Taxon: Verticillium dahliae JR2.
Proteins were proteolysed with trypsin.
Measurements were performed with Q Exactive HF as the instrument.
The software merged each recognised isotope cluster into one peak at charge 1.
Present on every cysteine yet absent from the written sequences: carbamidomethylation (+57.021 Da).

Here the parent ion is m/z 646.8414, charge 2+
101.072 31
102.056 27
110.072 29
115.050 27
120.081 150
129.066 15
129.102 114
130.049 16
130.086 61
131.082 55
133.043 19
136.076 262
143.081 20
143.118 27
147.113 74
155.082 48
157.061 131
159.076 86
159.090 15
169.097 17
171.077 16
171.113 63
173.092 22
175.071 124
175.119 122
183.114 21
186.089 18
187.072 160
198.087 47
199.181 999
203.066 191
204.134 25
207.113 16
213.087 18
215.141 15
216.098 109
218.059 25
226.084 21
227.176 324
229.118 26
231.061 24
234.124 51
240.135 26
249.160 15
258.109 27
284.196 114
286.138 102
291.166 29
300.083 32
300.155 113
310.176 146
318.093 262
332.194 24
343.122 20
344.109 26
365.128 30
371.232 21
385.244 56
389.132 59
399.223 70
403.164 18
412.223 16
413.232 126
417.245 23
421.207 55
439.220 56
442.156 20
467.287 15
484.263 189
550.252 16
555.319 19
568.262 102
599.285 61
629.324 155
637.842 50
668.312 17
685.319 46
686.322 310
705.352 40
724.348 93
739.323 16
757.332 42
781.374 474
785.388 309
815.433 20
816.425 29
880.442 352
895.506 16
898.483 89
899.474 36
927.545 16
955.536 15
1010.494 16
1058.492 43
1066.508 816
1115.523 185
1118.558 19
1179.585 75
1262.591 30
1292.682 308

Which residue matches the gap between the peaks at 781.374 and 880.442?
Between the peaks lies a gap of 99.068, matching valine (V), for which the residue mass is 99.068.

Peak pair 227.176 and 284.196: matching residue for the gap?
Taking the difference yields 57.020, in agreement with glycine (G), residue mass 57.021.

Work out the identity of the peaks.
147.113: y1, 310.176: y2, 439.220: y3, 568.262: y4, 724.348: y6, 781.374: y7, 880.442: y8, 1066.508: y10, 1179.585: y11, 227.176: b2, 284.196: b3, 129.102: y1-H2O, 130.086: y1-NH3, 421.207: y3-H2O, 550.252: y4-H2O, 199.181: a2, 637.842: precursor-H2O^2, 115.050: GG internal, 143.118: LG-CO internal, 159.076: GE-CO internal, 171.113: LG internal, 187.072: GE internal, 229.118: EV internal, 286.138: GEV internal, 300.155: LGE internal, 399.223: LGEV internal, 102.056: immonium E, 136.076: immonium Y

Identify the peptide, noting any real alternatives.
LLGEVGGVEEYK, probability 99%

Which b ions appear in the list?
b2 and b3.

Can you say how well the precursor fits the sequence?
Theoretical m/z 646.8403; mass error +1.8 ppm.

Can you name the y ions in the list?
y1, y2, y3, y4, y6, y7, y8, y10 and y11.